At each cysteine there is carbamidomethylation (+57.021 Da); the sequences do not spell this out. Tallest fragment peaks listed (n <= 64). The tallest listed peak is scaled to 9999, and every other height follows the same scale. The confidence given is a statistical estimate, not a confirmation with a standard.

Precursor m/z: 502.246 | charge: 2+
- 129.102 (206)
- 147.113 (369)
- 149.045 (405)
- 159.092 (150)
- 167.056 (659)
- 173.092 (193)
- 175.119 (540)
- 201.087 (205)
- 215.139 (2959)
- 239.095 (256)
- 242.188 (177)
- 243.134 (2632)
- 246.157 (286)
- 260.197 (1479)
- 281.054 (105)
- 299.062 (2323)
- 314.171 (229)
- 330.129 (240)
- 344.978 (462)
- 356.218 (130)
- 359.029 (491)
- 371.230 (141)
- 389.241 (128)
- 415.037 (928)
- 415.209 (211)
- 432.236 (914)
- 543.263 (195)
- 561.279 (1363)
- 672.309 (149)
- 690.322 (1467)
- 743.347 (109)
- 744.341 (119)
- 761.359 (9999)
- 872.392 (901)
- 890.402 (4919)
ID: LEAEEWAR
Reliability: weak, 50%
Also possible: IEAEEWAR (weak, 50%)
Measured neutral mass: 1002.477 Da
What each peak is (top candidate): 761.36 = y6, 890.40 = y7, 215.14 = a2, 243.13 = b2, 690.32 = y5, 561.28 = y4, 432.24 = y3, 872.39 = y7-18, 175.12 = y1, 246.16 = y2, 330.13 = int. EAE, 314.17 = b3, 415.21 = y3-17, 201.09 = int. EA, 543.26 = y4-18, 173.09 = int. EA-28, 159.09 = imm(W), 672.31 = y5-18, 743.35 = y6-18

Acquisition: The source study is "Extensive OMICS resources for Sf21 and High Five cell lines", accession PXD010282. Species in the dataset: Spodoptera frugiperda and Trichoplusia ni. Enzymatic digestion was performed using trypsin. Multiply charged fragments may be listed at their singly charged m/z, since the data were charge-deconvoluted.